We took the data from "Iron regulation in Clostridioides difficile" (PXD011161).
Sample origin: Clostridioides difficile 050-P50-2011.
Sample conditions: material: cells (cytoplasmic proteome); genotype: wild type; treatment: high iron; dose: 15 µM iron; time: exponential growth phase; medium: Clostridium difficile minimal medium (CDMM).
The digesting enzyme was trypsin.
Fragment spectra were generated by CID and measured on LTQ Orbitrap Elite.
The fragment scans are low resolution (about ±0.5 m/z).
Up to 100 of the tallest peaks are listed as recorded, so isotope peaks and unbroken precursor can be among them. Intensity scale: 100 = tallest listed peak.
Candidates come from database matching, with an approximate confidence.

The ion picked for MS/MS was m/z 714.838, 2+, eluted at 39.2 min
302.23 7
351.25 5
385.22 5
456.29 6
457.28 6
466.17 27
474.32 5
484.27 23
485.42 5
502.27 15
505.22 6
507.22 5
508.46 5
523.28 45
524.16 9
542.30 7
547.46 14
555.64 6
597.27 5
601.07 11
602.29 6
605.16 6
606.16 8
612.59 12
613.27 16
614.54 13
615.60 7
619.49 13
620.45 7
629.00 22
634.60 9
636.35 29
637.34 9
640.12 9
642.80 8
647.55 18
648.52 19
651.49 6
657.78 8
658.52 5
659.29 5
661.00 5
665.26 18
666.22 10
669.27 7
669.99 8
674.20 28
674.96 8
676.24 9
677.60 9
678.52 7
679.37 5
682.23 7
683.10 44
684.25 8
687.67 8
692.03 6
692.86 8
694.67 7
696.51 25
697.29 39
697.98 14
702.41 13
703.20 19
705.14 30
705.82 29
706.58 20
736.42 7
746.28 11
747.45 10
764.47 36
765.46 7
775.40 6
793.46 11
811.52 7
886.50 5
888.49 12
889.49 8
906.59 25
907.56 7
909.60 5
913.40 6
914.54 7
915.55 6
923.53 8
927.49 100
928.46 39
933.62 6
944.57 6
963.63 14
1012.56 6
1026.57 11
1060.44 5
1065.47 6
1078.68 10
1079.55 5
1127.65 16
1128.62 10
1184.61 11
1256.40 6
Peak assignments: [(302.23, "b3"), (351.25, "y3"), (385.22, "b4-H2O"), (466.17, "y4"), (474.32, "a5"), (484.27, "b5-H2O"), (485.42, "b5-H2O M+1"), (502.27, "b5"), (523.28, "y5"), (524.16, "y5 M+1"), (629.00, "y11^2+"), (636.35, "y6"), (637.34, "y6 M+1"), (665.26, "b6"), (666.22, "b6 M+1"), (705.82, "precursor-H2O^2+"), (764.47, "y7"), (775.40, "b7-H2O"), (793.46, "b7"), (888.49, "b8-H2O"), (906.59, "b8"), (907.56, "b8 M+1"), (909.60, "y8-H2O"), (927.49, "y8"), (928.46, "y8 M+1"), (963.63, "b9"), (1026.57, "y9"), (1078.68, "b10"), (1079.55, "b10 M+1"), (1127.65, "y10"), (1128.62, "y10 M+1")]
Sequence: TAETVYQIGDGM[Oxidation]K
How sure: 0.99
Theoretical neutral mass: 1427.6602 Da | Bonds covered: 9 of 12 | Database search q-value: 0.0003